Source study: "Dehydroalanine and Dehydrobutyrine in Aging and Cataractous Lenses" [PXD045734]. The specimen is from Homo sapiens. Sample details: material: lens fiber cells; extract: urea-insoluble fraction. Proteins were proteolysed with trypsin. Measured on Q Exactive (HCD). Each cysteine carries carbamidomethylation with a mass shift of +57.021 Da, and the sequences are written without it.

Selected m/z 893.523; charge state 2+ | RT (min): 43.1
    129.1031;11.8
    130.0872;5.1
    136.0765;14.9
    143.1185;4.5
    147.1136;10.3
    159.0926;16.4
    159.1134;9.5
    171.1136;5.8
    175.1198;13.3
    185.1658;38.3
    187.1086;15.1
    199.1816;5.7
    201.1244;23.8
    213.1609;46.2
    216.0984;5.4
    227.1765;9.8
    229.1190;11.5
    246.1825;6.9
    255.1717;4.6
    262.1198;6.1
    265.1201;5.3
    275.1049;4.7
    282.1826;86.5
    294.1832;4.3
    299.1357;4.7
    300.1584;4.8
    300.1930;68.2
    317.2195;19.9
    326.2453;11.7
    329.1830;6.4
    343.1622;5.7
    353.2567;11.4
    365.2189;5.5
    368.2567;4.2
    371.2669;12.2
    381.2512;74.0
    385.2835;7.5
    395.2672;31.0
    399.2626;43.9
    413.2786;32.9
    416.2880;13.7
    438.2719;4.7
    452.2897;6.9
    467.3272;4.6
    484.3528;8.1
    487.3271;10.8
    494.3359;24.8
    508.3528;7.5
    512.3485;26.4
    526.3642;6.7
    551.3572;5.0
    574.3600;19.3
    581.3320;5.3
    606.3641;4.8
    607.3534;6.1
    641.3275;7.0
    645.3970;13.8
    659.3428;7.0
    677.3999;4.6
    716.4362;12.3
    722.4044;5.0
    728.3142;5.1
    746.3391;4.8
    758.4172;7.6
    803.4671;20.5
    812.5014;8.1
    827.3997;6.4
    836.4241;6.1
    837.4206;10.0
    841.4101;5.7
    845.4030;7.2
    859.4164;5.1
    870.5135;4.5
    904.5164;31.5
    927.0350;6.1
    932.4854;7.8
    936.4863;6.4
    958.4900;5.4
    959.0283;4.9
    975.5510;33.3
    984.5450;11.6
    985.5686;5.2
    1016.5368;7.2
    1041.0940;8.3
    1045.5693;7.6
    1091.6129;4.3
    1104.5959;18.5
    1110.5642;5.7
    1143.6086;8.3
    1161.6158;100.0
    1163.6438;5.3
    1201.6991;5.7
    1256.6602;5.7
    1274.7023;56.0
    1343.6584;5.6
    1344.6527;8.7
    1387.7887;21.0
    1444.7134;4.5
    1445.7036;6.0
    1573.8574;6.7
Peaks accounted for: 129.1031 y1-H2O | 130.0872 y1-NH3 | 143.1185 int. LG-CO | 147.1136 y1 | 159.1134 int. SV-CO | 171.1136 int. LG | 185.1658 a2 | 187.1086 int. SV | 199.1816 int. IL-CO | 201.1244 int. IS | 213.1609 b2 | 227.1765 int. IL | 246.1825 y2 | 282.1826 b3-H2O | 300.1584 int. LGE | 300.1930 b3 | 317.2195 y3 | 326.2453 int. VIL | 329.1830 int. ASAV | 371.2669 a4 | 381.2512 b4-H2O | 399.2626 b4 | 413.2786 int. ISVI | 416.2880 y4 | 484.3528 a5 | 487.3271 y5 | 494.3359 b5-H2O | 512.3485 b5 | 574.3600 y6 | 645.3970 y7 | 716.4362 y8 | 803.4671 y9 | 904.5164 y10 | 975.5510 y11 | 1104.5959 y12 | 1143.6086 y13-H2O | 1161.6158 y13 | 1274.7023 y14 | 1387.7887 y15
Suggested sequence: VISVILGEATSAASAVAVK (confidence 0.99)
Chemical formula: C79H140N20O26
Theoretical neutral mass: 1785.0248 Da
Matched intensity: 69%
Bonds covered: 17 of 18
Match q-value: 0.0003
Source protein: Single-pass membrane and coiled-coil domain-containing protein 3 (SMCO3, A2RU48)
Residues: 116-134
Species: Homo sapiens
Observed mass: 1785.031 Da